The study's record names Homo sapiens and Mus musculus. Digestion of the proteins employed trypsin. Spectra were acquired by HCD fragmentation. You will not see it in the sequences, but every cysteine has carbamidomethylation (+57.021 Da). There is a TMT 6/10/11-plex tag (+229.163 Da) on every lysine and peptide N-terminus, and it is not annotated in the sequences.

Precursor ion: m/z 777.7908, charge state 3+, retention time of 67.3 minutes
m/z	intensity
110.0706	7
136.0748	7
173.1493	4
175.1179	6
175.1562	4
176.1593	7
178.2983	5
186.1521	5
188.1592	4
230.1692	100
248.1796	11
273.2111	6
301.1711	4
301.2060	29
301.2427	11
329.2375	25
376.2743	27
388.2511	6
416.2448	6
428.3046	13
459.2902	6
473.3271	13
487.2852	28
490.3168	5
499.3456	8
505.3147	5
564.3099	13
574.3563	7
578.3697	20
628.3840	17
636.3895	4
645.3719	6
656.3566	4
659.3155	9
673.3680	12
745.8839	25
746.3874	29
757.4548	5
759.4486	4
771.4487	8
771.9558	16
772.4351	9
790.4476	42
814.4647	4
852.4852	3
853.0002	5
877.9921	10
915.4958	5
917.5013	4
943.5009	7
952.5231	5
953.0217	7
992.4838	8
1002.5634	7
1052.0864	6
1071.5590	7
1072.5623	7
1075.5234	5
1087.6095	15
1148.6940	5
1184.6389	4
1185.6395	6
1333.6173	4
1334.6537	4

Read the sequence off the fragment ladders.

For precursor m/z 777.7908 and charge 3+: neutral mass 2330.351 Da.

The y ladder begins at 19.018 (water plus a proton) and is read from the C-terminus:
y1 376.2743: +357.2565 = K(+229.16)
y3 578.3697: +202.0954 = tentatively A + M, or T + T, order unknown
y5 790.4476: +212.0779 = tentatively D + P, order unknown
Intact peptide (MH+) less the final y ion: 1540.91 = a gap, left open

b series | from N-terminus | start H+ (1.007):
b1 329.2375: +328.2302 = V with the terminal +229.16
b2 428.3046: +99.0671 = V
b3 499.3456: +71.0410 = A
b4 628.3840: +129.0384 = E
b5 814.4647: +186.0807 = W
b6 943.5009: +129.0362 = E
b7 1071.5590: +128.0581 = Q
b8 1184.6389: +113.0799 = L/I

Given the precursor mass, the b ion at 1184.6389 and the y ion at 790.4476 break bonds that are 357.28 apart: K(+229.16)

The steps fix VVAEWEQLK<gap 212.0779><gap 202.0954>K, where a mass stands for residues that they leave open. L stands for leucine or isoleucine, which have the same mass.

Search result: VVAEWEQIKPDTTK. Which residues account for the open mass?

212.0779 = PD (calculated 212.080)
202.0954 = TT (calculated 202.095)
Its calculated mass is 2330.345 Da, and the precursor gives 2330.351.

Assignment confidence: 99%
Ions assigned: y(1) +K at 376.2743, y(3) +TT at 578.3697, y(5) +PD at 790.4476, y(6)++ +K at 574.3563, y(9)++ +EQI at 759.4486, y(10)++ +W at 852.4852, y(12)++ +AE at 952.5231, b(1) +V at 329.2375, b(2) +V at 428.3046, b(3) +A at 499.3456, b(4) +E at 628.3840, b(5) +W at 814.4647, b(6) +E at 943.5009, b(7) +Q at 1071.5590, b(8) +I at 1184.6389, b(9)++ +K at 771.4487, y(5)-H2O at 772.4351, a(1) at 301.2427, cleaved tag at 230.1692, y(12)++ 13C at 953.0217, b(7) 13C at 1072.5623, b(8) 13C at 1185.6395